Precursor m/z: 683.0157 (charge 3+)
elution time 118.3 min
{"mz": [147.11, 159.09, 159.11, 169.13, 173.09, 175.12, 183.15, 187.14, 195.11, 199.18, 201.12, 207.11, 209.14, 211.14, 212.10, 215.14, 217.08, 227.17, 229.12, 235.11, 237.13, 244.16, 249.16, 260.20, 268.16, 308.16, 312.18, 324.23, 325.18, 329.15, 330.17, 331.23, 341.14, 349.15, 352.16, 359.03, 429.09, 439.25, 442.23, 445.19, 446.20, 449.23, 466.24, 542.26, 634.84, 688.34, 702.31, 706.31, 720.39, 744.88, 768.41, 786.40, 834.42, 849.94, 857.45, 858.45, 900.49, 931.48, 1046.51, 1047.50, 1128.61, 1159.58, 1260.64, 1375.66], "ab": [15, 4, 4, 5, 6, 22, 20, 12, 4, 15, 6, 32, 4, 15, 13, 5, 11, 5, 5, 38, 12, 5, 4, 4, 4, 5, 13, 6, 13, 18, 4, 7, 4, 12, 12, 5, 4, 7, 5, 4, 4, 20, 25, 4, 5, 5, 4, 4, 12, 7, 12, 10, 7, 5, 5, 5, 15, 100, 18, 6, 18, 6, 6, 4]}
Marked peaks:
- y1, 175.12
- y2, 312.18
- y3, 449.23
- y6, 720.39
- y7, 834.42
- y8, 931.48
- y8 2+, 466.24
- y9, 1046.51
- y10, 1159.58
- y11, 1260.64
- y12, 1375.66
- y12 2+, 688.34
- y13 2+, 744.88
- y15 2+, 849.94
- b2, 235.11
- b3, 349.15
- b4, 446.20
- b5-NH3, 542.26
- a2, 207.11
- internal PL-CO, 183.15
- internal TL-CO, 187.14
- internal LL-CO, 199.18
- internal LD-CO, 201.12
- internal PL, 211.14
- internal NP, 212.10
- internal TL, 215.14
- internal DT, 217.08
- internal LL, 227.17
- internal LD, 229.12
- internal PLL, 324.23
- internal NPL, 325.18
- internal LDT, 330.17
- internal PLLD, 439.25
- internal DTLD, 445.19
Putative IDs: {"YANPLLDTLDPNGTIHHR": 0.99}
Modified residues: none
Formula: C90H139N27O28
Theoretical neutral mass: 2046.0283 Da
Mass error: -1.5 ppm
Matched intensity: 69%
Residues the ladder does not order: Y1-A2, G13-I15

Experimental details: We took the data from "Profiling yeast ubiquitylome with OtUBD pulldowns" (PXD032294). Source organism: Saccharomyces cerevisiae. Enzyme: trypsin. The mass spectrometer used for acquisition was Q Exactive.